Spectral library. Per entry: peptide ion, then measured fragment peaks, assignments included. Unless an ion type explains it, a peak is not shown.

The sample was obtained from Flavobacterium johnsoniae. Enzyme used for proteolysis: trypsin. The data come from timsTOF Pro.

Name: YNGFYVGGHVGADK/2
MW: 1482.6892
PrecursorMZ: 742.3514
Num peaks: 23
261.086 3 b2-17
262.141 4 y2
278.113 6 b2
311.142 3 int(FY)
319.138 5 int(NGF)
335.136 11 b3
454.211 9 a4
464.189 5 b4-18
482.204 10 b4
489.271 6 y5
626.329 4 y6
628.244 5 b5-17
645.267 6 b5
683.343 14 y7
722.367 3 y8-18
726.334 9 b6-18
740.369 82 y8
839.438 62 y9
1002.502 57 y10
1149.573 9 y11
1206.591 42 y12
1303.594 5 y13-17
1483.695 100 precursor
Probability: 99%

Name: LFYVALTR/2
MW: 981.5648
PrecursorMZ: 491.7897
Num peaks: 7
372.226 3 y3-17
389.257 3 y3
460.286 23 y4
559.353 30 y5
704.404 2 y6-18
722.420 100 y6
869.481 9 y7
Probability: 99%